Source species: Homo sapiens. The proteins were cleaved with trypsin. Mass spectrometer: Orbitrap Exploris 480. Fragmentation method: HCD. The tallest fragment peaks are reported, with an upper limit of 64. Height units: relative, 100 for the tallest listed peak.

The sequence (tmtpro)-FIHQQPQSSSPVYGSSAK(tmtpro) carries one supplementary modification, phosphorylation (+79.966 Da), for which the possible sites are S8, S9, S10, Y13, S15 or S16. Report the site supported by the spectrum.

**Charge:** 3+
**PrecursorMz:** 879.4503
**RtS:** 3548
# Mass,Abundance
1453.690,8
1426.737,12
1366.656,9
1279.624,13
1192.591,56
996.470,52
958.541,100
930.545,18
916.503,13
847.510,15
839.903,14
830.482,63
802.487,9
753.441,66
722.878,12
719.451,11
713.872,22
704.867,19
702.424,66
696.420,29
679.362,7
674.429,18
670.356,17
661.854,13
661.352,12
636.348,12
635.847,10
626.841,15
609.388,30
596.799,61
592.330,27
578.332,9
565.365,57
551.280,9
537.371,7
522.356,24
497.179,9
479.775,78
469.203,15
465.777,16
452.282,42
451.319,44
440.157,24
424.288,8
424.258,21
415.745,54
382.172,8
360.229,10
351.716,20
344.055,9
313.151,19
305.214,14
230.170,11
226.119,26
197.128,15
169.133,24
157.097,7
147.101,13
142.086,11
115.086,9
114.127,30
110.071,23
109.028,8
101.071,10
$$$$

site: Y13 | peptide: (tmtpro)-FIHQQPQSSSPVY(ph)GSSAK(tmtpro). Y13 accounts for y4 at 696.420 and y5 at 753.441, which S15 cannot do. y8++ at 596.799, y6 at 996.470 and y8 at 1192.591: consistent with Y13, not with S10. When tested against y3 at 609.388, y4 at 696.420 and y5 at 753.441, the placement at Y13 holds and the placement at S16 does not.

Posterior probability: 0.99
Ions assigned: 958.541 (b5), 479.775 (b5++), 753.441 (y5), 702.424 (b3), 830.482 (b4), 596.799 (y8++), 565.365 (b2), 1192.591 (y8), 415.745 (b4++), 996.470 (y6), 451.319 (y1), 452.282 (b1), 609.388 (y3), 696.420 (y4), 592.330 (b7++), 226.119 (internal QP), 440.157 (internal PVY(ph)), 169.133 (internal PV-CO), 522.356 (y2), 110.071 (imm H), 713.872 (b10-H2O++), 351.716 (b3++), 313.151 (internal PQS), 930.545 (a5), 674.429 (a3), 670.356 (b9-H2O++), 626.841 (b8-H2O++), 197.128 (internal PV), 839.903 (y13++), 305.214 (cleaved tag), 1279.624 (y9), 722.878 (b10++), 1426.737 (b10-H2O), 636.348 (b8++ 13C), 635.847 (b8++), 101.071 (imm Q), 497.179 (internal PVY(ph)G), 1366.656 (y10), 802.487 (a4), 424.288 (a1), 1453.690 (y11), 537.371 (a2), 679.362 (b9++)